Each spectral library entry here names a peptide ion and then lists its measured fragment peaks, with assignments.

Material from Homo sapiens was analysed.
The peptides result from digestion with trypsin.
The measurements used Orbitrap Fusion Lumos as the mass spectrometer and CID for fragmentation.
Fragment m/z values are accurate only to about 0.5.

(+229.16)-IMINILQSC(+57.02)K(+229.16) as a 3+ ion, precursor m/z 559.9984
242.13:0.09, 268.64:0.04, 312.18:0.10 y_3^2, 351.27:0.04, 358.43:0.05, 367.31:0.26
376.26:0.51 y_1, 377.19:0.03 y_1 13C, 393.80:0.03, 407.81:0.47 b_5^2, 415.24:0.02, 423.90:0.09 y_5-H2O^2
432.82:0.11 y_5^2, 443.56:0.02, 453.01:0.03, 464.38:1.00 b_6^2, 474.36:0.02 b_2, 489.47:0.03 y_6^2
506.37:0.03, 516.05:0.02, 523.70:0.06, 528.48:0.18 b_7^2, 535.44:0.02, 536.31:0.47 y_2
537.41:0.04 y_2 13C, 539.07:0.03, 542.04:0.02, 548.39:0.40, 551.14:0.03, 554.05:0.08
562.93:0.05, 571.88:0.43 b_8^2, 580.41:0.03, 587.40:0.03 b_3, 597.47:0.05, 605.40:0.03 y_3-H2O
623.40:0.70 y_3, 624.36:0.06 y_3 13C, 642.83:0.09 b_9-H2O^2, 652.01:0.03 b_9^2, 701.45:0.23 b_4, 702.53:0.03 b_4 13C
716.39:0.03, 725.36:0.02, 733.44:0.13 y_4-H2O, 734.41:0.05, 751.43:0.40 y_4, 752.49:0.07 y_4 13C
760.67:0.02, 761.86:0.02, 772.21:0.04, 773.03:0.22, 774.35:0.02, 791.44:0.04
792.45:0.04, 793.50:0.02, 813.70:0.03, 814.54:0.64 b_5, 815.52:0.08 b_5 13C, 839.57:0.04
864.51:0.03 y_5, 927.65:0.30 b_6, 928.60:0.05 b_6 13C, 1055.73:0.07 b_7
ID confidence: confident

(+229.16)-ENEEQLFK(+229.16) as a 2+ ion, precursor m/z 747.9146
230.18:0.19, 331.22:0.11 a_1, 359.23:0.24 b_1, 376.28:0.48 y_1, 445.23:0.05 a_2, 473.28:0.17 b_2
474.24:0.04 b_2 13C, 523.40:0.61 y_2, 574.35:0.15 a_3, 602.34:0.50 b_3, 620.47:0.04, 636.47:0.40 y_3
669.00:0.12, 670.00:0.07, 670.88:0.07, 684.00:0.06, 694.50:0.05, 703.38:0.11 a_4
707.27:0.04, 711.88:0.07, 714.91:0.09, 715.96:0.77, 717.34:0.15, 718.35:0.05
722.66:0.05, 725.13:0.10, 726.06:0.14, 726.74:0.06, 728.35:0.06, 730.32:0.07
731.37:0.61 b_4, 732.38:0.06 b_4 13C, 736.00:0.04, 737.10:0.17, 739.32:1.00 parent-H2O^2, 764.53:0.40 y_4
831.53:0.07 a_5, 859.44:0.52 b_5, 860.31:0.04 b_5 13C, 875.58:0.10 y_5-H2O, 893.60:0.48 y_5, 944.53:0.08 a_6
972.54:0.69 b_6, 973.42:0.05 b_6 13C, 1004.72:0.07 y_6-H2O, 1022.62:0.20 y_6, 1091.60:0.08 a_7, 1102.66:0.05 b_7-NH3
1119.62:0.65 b_7, 1120.66:0.06 b_7 13C, 1136.70:0.48 y_7, 1137.61:0.18 y_7 13C, 1247.73:0.06, 1265.70:0.28
1318.73:0.05, 1319.70:0.10, 1320.64:0.09, 1321.69:0.05, 1322.71:0.08, 1336.75:0.78
1337.74:0.82, 1338.78:0.33, 1339.74:0.58, 1340.72:0.65
ID confidence: confident

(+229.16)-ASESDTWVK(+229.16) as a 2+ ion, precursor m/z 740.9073
230.16:0.08, 273.28:0.04 a_1, 281.06:0.05, 301.21:0.09 b_1, 376.29:0.34 y_1, 388.25:0.06 b_2
471.29:0.05, 475.37:0.19 y_2, 489.32:0.05 a_3, 503.14:0.05, 517.25:0.18 b_3, 573.34:0.04
590.25:0.04, 591.21:0.07, 592.30:0.05, 604.32:0.06 b_4, 622.35:0.04, 637.36:0.05
647.31:0.04, 649.30:0.04, 661.51:0.17 y_3, 662.54:0.07 y_3 13C, 689.48:0.04, 708.10:0.05
708.94:0.09, 710.29:0.08, 718.10:0.06, 719.38:1.00 b_5, 723.04:0.12, 724.44:0.05
725.79:0.03, 731.97:0.42 parent-H2O^2, 762.50:0.80 y_4, 763.45:0.03 y_4 13C, 820.43:0.13 b_6, 832.45:0.05
833.44:0.06, 834.38:0.04, 844.46:0.13, 877.50:0.06 y_5, 889.44:0.06, 890.47:0.08
891.47:0.07, 901.52:0.08, 964.53:0.25 y_6, 978.52:0.04 a_7, 988.48:0.05 b_7-H2O, 1006.51:0.20 b_7
1009.49:0.04, 1010.50:0.09, 1064.57:0.04, 1093.62:0.07 y_7, 1105.52:0.33 b_8, 1123.56:0.05
1180.63:0.20 y_8, 1251.63:0.15, 1305.65:0.04, 1306.61:0.04, 1308.70:0.05, 1322.69:0.25
1323.69:0.29, 1324.70:0.12, 1325.70:0.21, 1326.68:0.22
ID confidence: confident

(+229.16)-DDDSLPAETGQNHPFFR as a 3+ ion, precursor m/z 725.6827
298.10:0.06, 322.24:0.04 y_2, 381.24:0.04, 399.25:0.03, 409.28:0.04 y_6^2, 436.87:0.06
460.27:0.08 b_2, 469.29:0.04 y_3, 501.90:0.08 y_8^2, 543.77:0.07, 552.30:0.25 y_9^2, 566.32:0.95 y_4
567.28:0.08 y_4 13C, 575.28:0.18 b_3, 584.25:0.04, 607.90:0.06, 616.87:0.08 y_10^2, 644.23:0.05
662.33:0.20 b_4, 689.92:0.04, 691.78:0.05, 692.40:0.19, 698.26:0.04, 701.03:0.53 y_12^2
703.42:0.22 y_5, 708.15:0.03, 713.99:0.14, 717.17:0.07, 719.87:0.04, 747.38:0.10 a_5
757.37:0.16 y_13^2 or b_5-H2O, 774.36:0.06, 775.39:1.00 b_5, 776.45:0.08 b_5 13C, 782.73:0.07, 783.45:0.13
791.49:0.27, 796.55:0.13 b_13-H2O^2, 800.91:0.14 y_14^2, 805.51:0.42 b_13^2, 817.47:0.21 y_6, 818.49:0.04 y_6 13C
835.50:0.04, 858.46:0.06 y_15^2, 927.49:0.09 b_15^2 or y_7-H2O, 943.52:0.13 b_7, 945.56:0.08 y_7, 985.53:0.05 y_8-NH3
986.92:0.06, 992.22:0.04, 1001.14:0.18 b_16^2, 1002.54:0.27 y_8, 1003.56:0.04 y_8 13C, 1072.54:0.25 b_8
1073.49:0.04 b_8 13C, 1086.53:0.05 y_9-NH3, 1103.56:0.18 y_9, 1173.61:0.06 b_9, 1230.63:0.04 b_10, 1232.63:0.05 y_10
1303.56:0.03 y_11, 1358.76:0.04 b_11, 1400.73:0.04 y_12, 1472.71:0.12 b_12
ID confidence: confident